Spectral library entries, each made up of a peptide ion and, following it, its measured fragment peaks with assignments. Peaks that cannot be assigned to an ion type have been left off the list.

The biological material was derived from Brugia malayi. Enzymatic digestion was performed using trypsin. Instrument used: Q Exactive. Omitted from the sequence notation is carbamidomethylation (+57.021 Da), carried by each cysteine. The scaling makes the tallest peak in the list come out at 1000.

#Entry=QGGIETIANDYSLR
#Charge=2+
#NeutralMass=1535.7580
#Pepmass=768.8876
| mass/charge | Intensity | Annotation |
| --- | --- | --- |
| 101.07 | 314 | a1 |
| 102.06 | 131 | immonium E |
| 112.09 | 125 | immonium R-NH3 |
| 136.08 | 277 | immonium Y |
| 143.12 | 485 | int(GI-CO) |
| 158.09 | 277 | a2 |
| 168.08 | 254 | b2-H2O |
| 169.06 | 290 | b2-NH3 |
| 171.11 | 92 | int(GI) |
| 173.13 | 146 | int(SL-CO) |
| 175.12 | 538 | y1 |
| 186.09 | 388 | b2 |
| 187.14 | 140 | int(TI-CO) |
| 201.12 | 107 | int(SL) |
| 213.09 | 252 | int(ET-H2O) |
| 215.14 | 91 | int(TI) |
| 225.10 | 308 | b3-H2O |
| 226.08 | 241 | b3-NH3 |
| 230.08 | 90 | int(ND) |
| 231.10 | 119 | int(ET) |
| 243.11 | 226 | b3 |
| 243.13 | 80 | int(IE) |
| 251.10 | 75 | int(YS) |
| 271.18 | 138 | y2-NH3 |
| 288.20 | 99 | y2 |
| 301.11 | 211 | int(AND) |
| 328.20 | 78 | a4 |
| 338.18 | 131 | b4-H2O |
| 339.17 | 205 | b4-NH3 |
| 356.19 | 75 | b4 |
| 357.18 | 72 | int(GGIE) |
| 358.21 | 82 | y3-NH3 |
| 375.23 | 145 | y3 |
| 415.22 | 71 | int(ETIA) |
| 467.22 | 108 | b5-H2O |
| 538.30 | 547 | y4 |
| 569.26 | 82 | b6-NH3 |
| 653.32 | 94 | y5 |
| 759.88 | 1000 | precursor-H2O(2+) |
| 838.40 | 745 | y7 |
| 866.43 | 87 | b9-H2O |
| 951.49 | 432 | y8 |
| 1035.51 | 64 | y9-NH3 |
| 1052.54 | 415 | y9 |
| 1163.57 | 68 | y10-H2O |
| 1181.57 | 406 | y10 |
| 1294.66 | 93 | y11 |
| 1351.67 | 106 | y12 |
Chance of being right: 99%

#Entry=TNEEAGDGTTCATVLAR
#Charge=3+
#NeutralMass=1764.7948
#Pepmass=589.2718
| mass/charge | Intensity | Annotation |
| --- | --- | --- |
| 101.07 | 162 | int(AG-CO) |
| 129.07 | 291 | int(AG) |
| 133.04 | 525 | immonium C(cam) |
| 158.09 | 210 | y1-NH3 |
| 173.09 | 182 | int(AT) |
| 175.12 | 923 | y1 |
| 199.07 | 200 | b2-NH3 |
| 201.12 | 169 | int(TV) |
| 204.08 | 201 | int(CA-CO) |
| 216.10 | 1000 | b2 |
| 229.13 | 148 | y2-NH3 |
| 232.07 | 180 | int(CA) |
| 241.08 | 157 | int(EE-H2O) |
| 244.09 | 204 | int(NE) |
| 246.16 | 242 | y2 |
| 259.09 | 236 | int(EE) |
| 345.14 | 332 | b3 |
| 359.24 | 737 | y3 |
| 395.72 | 142 | y7(2+) |
| 446.24 | 158 | y8(2+) |
| 458.31 | 392 | y4 |
| 559.36 | 673 | y5 |
| 630.39 | 814 | y6 |
| 790.42 | 380 | y7 |
| 891.47 | 312 | y8 |
Chance of being right: 99%